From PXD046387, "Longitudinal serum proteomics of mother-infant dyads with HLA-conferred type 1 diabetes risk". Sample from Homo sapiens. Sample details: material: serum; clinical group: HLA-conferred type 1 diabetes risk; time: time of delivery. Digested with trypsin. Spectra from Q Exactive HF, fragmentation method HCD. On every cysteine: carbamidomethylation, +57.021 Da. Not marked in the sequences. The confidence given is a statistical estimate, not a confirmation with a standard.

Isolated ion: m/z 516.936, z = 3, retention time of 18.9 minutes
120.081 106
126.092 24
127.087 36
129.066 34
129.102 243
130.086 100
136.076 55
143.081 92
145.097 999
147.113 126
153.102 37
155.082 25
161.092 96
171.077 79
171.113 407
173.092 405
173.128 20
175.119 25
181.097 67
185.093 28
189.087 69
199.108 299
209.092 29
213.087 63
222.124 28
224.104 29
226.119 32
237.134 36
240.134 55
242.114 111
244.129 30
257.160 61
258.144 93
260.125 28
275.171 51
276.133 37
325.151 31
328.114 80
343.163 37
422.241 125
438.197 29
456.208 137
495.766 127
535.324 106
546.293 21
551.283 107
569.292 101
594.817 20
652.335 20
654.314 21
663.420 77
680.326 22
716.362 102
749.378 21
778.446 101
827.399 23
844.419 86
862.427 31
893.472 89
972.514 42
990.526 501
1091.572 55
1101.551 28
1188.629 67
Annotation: y1 +K 147.113, y2 +Q 275.171, y3 +F 422.241, y4 +L 535.324, y5 +K 663.420, y6 +D 778.446, y7 +D 893.472, y8 +P 990.526, y8++ 495.766, y9 +T 1091.572, y9++ 546.293, y10 +P 1188.629, y10++ 594.817, b2 +TA 173.092, b3 +S 260.125, y1-H2O 129.102, y1-NH3 130.086, y2-H2O 257.160, y2-NH3 258.144, y8-H2O 972.514, b2-H2O 155.082, b3-H2O 242.114, b4-H2O 343.163, a2 145.097, int ST-CO 161.092, int ST-H2O 171.077, int TP-CO 171.113, int TP-H2O 181.097, int PD-CO 185.093, int ST 189.087, int TP 199.108, int PD 213.087, int DK 244.129, int FQ 276.133, int PDD 328.114, int PDDK 456.208, int PDDKL 569.292, int PTPDDK 654.314, int PDDKLF 716.362, immonium F 120.081
Top hit: TASTPTPDDKLFQK (99%)
Calculated monoisotopic mass: 1547.7831 Da
Share of listed intensity explained: 85%
From protein: Carboxypeptidase N catalytic chain (CPN1, P15169)
Observed mass: 1547.786 Da